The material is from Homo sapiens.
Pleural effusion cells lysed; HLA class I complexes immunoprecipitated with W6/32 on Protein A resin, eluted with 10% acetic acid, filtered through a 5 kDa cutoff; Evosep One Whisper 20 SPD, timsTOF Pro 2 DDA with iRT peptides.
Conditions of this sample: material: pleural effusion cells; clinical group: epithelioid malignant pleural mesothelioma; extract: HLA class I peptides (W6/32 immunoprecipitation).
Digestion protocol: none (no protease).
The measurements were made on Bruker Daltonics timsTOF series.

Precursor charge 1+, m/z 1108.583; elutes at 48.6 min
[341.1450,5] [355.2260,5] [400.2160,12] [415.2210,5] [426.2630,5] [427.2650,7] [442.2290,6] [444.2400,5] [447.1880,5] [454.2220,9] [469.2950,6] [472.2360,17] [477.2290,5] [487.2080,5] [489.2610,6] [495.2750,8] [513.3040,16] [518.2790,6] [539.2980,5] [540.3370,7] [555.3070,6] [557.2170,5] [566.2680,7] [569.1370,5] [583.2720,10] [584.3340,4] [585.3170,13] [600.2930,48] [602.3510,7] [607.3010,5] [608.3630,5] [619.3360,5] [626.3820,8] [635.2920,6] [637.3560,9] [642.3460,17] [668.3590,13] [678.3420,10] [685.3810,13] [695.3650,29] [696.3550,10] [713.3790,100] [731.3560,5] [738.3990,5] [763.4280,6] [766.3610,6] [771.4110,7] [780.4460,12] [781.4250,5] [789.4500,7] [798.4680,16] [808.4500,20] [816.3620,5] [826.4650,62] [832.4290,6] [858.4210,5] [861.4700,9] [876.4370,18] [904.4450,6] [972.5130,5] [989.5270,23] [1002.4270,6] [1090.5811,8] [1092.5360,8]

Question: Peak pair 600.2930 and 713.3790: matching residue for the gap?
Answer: The distance between the peaks is 113.0860, which fits the residue mass of leucine or isoleucine (L/I), 113.0841.

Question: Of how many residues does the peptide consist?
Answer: 10 residues in total.

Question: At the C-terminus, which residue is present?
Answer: The residue is threonine (T).

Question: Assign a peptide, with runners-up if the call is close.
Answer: AESALQLLYT
How sure: 99%

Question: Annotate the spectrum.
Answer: b7 (713.3790); b8 (826.4650); b6 (600.2930); b7-H2O (695.3650); b9 (989.5270); b8-H2O (808.4500); b5 (472.2360); a8 (798.4680); a7 (685.3810); internal SALQ (400.2160); b6-NH3 (583.2720); b7-NH3 (696.3550); y5 (637.3560); b5-H2O (454.2220); parent-H2O (1090.5811); b9-NH3 (972.5130); internal ALQL (426.2630); y5-H2O (619.3360); a5 (444.2400)

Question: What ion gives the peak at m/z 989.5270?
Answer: The peak at m/z 989.5270 comes from b9, that is, the first 9 residues (AESALQLLY), charge 1+.